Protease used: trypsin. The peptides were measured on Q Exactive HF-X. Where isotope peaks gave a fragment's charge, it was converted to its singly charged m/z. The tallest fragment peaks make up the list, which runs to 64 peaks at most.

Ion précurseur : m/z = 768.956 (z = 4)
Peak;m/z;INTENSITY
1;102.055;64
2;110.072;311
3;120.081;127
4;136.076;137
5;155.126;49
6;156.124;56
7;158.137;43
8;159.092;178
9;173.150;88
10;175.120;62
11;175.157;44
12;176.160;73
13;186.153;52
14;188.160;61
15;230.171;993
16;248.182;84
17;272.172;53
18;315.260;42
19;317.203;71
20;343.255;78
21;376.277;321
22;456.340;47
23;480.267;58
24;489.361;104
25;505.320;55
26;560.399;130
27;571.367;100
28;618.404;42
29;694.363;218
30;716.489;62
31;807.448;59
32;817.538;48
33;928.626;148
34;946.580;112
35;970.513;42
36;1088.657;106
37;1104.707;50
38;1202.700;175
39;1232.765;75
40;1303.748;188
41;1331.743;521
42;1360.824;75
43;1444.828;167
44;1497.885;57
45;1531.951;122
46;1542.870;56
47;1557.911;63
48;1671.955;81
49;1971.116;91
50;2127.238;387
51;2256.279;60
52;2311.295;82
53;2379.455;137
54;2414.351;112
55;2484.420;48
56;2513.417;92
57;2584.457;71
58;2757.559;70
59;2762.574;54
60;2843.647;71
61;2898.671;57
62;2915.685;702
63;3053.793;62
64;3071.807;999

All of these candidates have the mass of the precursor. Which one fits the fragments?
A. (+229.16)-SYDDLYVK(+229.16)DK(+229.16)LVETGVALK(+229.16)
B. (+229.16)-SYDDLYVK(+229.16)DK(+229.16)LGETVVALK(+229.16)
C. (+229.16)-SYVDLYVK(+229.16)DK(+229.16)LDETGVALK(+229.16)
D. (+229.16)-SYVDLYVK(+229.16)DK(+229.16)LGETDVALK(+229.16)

(+229.16)-SYVDLYVK(+229.16)DK(+229.16)LDETGVALK(+229.16) (C). b and y ions matched: 13 for A, 8 for B, 18 for C and 13 for D.

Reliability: near certain
Assigned peaks: immonium E (102.055), immonium Y (136.076), cleaved tag (230.171), b1 (317.203), y1 (376.277), b2 (480.267), y2 (489.361), y3 (560.399), b4 (694.363), y5 (716.489), b5 (807.448), y6 (817.538), y7 (946.580), b6 (970.513), y10 (1531.951), b12 (2127.238), b13 (2256.279), y15 (2379.455), b15 (2414.351), b16 (2513.417), b17 (2584.457)